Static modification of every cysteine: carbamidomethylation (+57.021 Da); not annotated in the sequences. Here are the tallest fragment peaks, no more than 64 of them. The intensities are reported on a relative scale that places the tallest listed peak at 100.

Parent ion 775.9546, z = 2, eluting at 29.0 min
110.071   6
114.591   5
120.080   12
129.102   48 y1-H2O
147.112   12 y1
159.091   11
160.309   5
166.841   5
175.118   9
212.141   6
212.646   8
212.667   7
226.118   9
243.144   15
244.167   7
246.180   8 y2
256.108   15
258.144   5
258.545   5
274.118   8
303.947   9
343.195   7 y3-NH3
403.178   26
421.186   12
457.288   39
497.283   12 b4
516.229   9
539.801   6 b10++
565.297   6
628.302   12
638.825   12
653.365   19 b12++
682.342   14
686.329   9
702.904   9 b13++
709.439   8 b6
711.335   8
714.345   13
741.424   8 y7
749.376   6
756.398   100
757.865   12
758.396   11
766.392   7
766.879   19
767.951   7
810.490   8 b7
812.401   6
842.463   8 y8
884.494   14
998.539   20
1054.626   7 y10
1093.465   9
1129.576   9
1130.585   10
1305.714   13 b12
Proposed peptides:
1) RKPDIVTPNGLNVK 90%
PTMs: none
Calculated monoisotopic mass: 1549.8940 Da
Precursor mass error: +0.4 ppm
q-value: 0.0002
Taxon: Mus musculus
Residues the ladder does not order: R1-D4, I5-V6, P8-G10, L11-N12
Probable second peptide in the scan: WSFMNKPSDGRPK (2+), giving y2 244.167, b2 274.118, b3 421.186, y4 457.288, y7 756.398, y8 884.494, y9 998.539, y10 1129.576

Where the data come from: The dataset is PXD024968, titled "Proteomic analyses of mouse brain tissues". Sample origin: Mus musculus. The digest was prepared with trypsin. Fragment spectra were generated by HCD and measured on Q Exactive HF.